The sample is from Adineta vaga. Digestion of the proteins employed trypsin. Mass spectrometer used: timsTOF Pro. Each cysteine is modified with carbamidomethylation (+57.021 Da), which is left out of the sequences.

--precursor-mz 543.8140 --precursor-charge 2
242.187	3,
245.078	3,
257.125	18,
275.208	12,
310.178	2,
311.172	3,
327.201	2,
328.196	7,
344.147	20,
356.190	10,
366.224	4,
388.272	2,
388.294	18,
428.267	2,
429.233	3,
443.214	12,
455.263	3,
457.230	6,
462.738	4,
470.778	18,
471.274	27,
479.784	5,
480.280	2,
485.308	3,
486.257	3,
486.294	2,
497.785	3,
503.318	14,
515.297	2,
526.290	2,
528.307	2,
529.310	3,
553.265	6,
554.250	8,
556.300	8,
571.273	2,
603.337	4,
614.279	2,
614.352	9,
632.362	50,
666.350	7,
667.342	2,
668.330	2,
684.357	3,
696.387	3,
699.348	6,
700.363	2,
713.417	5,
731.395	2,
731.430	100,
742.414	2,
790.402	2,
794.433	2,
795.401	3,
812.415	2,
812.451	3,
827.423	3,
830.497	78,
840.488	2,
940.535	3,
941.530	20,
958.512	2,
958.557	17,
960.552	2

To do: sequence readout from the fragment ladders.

Precursor record: m/z 543.8140 | charge 2+ | neutral mass 1085.613 Da.

Reading the y ions from the C-terminus, with water plus a proton (19.018) as the start:
y2 275.208: +256.190 = maybe K + K
y3 388.294: +113.086 = L/I
y4 503.318: +115.024 = D
y5 632.362: +129.044 = E
y6 731.430: +99.068 = V
y7 830.497: +99.067 = V
y8 958.557: +128.060 = Q
Final y -> MH+: 128.06 = perhaps Q, or A + G (order unknown)

b ions, from the N-terminus, starting at a proton (1.007):
b(n) 257.125: +256.118 = maybe Q + Q
b(n) 356.190: +99.065 = V
b(n) 455.263: +99.073 = V
b(n) 812.415: +357.152 = a gap that this step does not resolve
What is left from the last b ion to MH+ less water: 256.20 = maybe K + K

Partial sequence: {128.06}QVVEDL{256.190}. Read L as L or I.

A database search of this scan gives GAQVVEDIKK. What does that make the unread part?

128.06: GA, 128.059 by calculation
256.190: KK, 256.190 by calculation
The whole peptide comes to 1085.608 Da, against 1085.613 measured.

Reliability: near certain, 99%
Identified fragments: [(275.208, "y2 +KK"), (388.294, "y3 +I"), (503.318, "y4 +D"), (632.362, "y5 +E"), (731.430, "y6 +V"), (366.224, "y6++"), (830.497, "y7 +V"), (958.557, "y8 +Q"), (479.784, "y8++"), (515.297, "y9++ +A"), (257.125, "b3 +GAQ"), (356.190, "b4 +V"), (455.263, "b5 +V"), (812.415, "b8 +EDI"), (485.308, "y4-H2O"), (486.294, "y4-NH3"), (614.352, "y5-H2O"), (713.417, "y6-H2O"), (940.535, "y8-H2O"), (941.530, "y8-NH3"), (470.778, "y8-H2O++"), (471.274, "y8-NH3++"), (328.196, "a4"), (242.187, "int IK"), (245.078, "int ED"), (327.201, "int QVV"), (344.147, "int VED"), (443.214, "int VVED"), (457.230, "int VEDI"), (486.257, "int EDIK")]